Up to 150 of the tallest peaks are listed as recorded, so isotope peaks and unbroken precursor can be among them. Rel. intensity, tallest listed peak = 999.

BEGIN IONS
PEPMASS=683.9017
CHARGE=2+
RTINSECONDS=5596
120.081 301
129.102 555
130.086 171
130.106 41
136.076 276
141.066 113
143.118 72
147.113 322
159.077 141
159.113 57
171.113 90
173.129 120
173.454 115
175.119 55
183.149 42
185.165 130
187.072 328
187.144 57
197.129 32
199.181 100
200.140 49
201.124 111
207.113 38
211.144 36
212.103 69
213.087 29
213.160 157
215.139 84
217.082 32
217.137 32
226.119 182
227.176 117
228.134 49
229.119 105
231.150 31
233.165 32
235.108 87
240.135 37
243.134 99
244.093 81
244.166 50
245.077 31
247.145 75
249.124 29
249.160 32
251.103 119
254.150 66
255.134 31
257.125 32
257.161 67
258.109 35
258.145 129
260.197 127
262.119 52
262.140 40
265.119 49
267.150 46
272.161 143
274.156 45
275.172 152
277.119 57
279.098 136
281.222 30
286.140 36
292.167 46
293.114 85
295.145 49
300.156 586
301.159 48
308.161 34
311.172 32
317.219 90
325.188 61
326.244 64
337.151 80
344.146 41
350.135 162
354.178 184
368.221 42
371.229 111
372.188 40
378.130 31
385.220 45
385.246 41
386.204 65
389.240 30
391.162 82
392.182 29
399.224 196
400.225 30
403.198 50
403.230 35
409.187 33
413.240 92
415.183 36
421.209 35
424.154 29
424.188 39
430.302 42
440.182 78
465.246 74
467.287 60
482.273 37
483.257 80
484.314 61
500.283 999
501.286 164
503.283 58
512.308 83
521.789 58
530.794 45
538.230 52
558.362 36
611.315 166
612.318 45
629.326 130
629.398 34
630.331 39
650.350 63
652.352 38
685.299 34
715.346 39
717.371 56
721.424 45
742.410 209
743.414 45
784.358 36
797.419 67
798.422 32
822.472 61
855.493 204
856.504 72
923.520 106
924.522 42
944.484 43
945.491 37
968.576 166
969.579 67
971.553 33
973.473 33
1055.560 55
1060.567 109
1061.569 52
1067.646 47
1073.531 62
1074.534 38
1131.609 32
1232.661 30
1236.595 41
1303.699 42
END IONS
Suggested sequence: GEIVLLIEPQQK [0.99]
Modifications: none
Formula: C62H107N15O19
Theoretical neutral mass: 1365.7868 Da
Error: +1.5 ppm
Organism: Fusobacterium nucleatum
Order not shown by the fragments: G1-E2
Assigned peaks: 147.113: y1 | 275.172: y2 | 403.230: y3 | 500.283: y4 | 629.326: y5 | 742.410: y6 | 855.493: y7 | 968.576: y8 | 1067.646: y9 | 187.072: b2 | 300.156: b3 | 399.224: b4 | 512.308: b5 | 129.102: y1-H2O | 130.086: y1-NH3 | 257.161: y2-H2O | 258.145: y2-NH3 | 385.220: y3-H2O | 386.204: y3-NH3 | 482.273: y4-H2O | 483.257: y4-NH3 | 611.315: y5-H2O | 159.077: a2 | 272.161: a3 | 371.229: a4 | 484.314: a5 | 326.244: internal IVL | 354.178: internal PQQ | 130.106: y1-H2O M+1 | 301.159: b3 M+1 | 400.225: b4 M+1 | 501.286: y4 M+1 | 612.318: y5-H2O M+1 | 630.331: y5 M+1 | 743.414: y6 M+1 | 856.504: y7 M+1 | 969.579: y8 M+1
Looks chimeric with: KYEFFFNEIK/2 at m/z 682.85, with 260.197: y2 | 292.167: b2 | 389.240: y3 | 421.209: b3 | 503.283: y4 | 650.350: y5 | 715.346: b5 | 797.419: y6 | 944.484: y7 | 1073.531: y8 | 1236.595: y9

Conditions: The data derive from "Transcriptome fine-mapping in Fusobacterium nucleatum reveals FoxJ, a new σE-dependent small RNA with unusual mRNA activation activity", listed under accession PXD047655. Sample: Fusobacterium nucleatum subsp. nucleatum ATCC 23726. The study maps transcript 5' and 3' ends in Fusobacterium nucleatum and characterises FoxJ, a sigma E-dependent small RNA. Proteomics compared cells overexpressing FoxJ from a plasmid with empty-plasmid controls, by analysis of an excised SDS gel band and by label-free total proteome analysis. Sample conditions: strain: ATCC 23726; material: cells; genome: NZ_CP028109.1. Cleavage enzyme: trypsin. The instrument in this experiment was Orbitrap Fusion; ions were fragmented by HCD.